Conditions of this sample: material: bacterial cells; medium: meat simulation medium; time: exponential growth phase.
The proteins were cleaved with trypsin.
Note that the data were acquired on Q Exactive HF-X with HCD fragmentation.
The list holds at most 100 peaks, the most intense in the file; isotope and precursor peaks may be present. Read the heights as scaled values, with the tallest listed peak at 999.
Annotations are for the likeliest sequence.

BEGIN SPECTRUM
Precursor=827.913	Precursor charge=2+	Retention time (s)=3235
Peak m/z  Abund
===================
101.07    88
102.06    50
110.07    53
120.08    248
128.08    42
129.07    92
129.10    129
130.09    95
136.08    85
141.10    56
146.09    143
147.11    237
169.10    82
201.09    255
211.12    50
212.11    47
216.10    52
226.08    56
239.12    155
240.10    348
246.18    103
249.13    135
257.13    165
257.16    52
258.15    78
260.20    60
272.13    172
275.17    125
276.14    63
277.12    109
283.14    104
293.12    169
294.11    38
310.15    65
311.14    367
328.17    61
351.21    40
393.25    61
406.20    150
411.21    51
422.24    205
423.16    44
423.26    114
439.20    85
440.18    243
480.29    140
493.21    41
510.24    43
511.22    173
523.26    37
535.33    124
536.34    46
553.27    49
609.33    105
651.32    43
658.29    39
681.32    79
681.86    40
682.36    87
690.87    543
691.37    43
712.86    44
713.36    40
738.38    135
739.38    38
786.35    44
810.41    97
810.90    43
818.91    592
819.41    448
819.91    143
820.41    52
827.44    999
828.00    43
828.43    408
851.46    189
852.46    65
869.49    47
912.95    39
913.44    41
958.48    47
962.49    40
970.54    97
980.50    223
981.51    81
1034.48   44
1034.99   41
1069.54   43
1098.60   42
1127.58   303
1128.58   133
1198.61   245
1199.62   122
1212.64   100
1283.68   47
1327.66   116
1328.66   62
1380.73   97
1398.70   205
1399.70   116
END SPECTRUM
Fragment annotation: 101.07 a1; 102.06 imm. E; 120.08 imm. F; 129.10 y1-H2O; 130.09 y1-NH3; 147.11 y1; 201.09 int(AE); 239.12 b2-H2O; 240.10 b2-NH3; 246.18 y2; 249.13 int(FE-CO); 257.13 b2; 272.13 int(AEA); 277.12 int(FE); 310.15 b3-H2O; 311.14 b3-NH3; 328.17 b3; 393.25 y3; 439.20 b4-H2O; 440.18 b4-NH3; 480.29 y4; 510.24 b5-H2O; 511.22 b5-NH3; 609.33 y5; 658.29 b6-NH3; 738.38 y6; 739.38 y6 13C; 786.35 b7-H2O; 818.91 precursor-H2O^2+; 819.41 precursor-H2O^2+ 13C; 819.91 precursor-H2O^2+ 13C2; 820.41 precursor-H2O^2+ 13C3; 851.46 y7; 852.46 y7 13C; 962.49 y8-H2O; 980.50 y8; 981.51 y8 13C; 1127.58 y9; 1128.58 y9 13C; 1198.61 y10; 1199.62 y10 13C; 1327.66 y11; 1328.66 y11 13C; 1398.70 y12; 1399.70 y12 13C
Peptide call: QQAEAFELEESFVK
ID confidence: high
Elemental formula: C74H111N17O26
Calculated mass: 1653.7886 Da
Observed mass: 1653.811 Da
Order taken from the database: none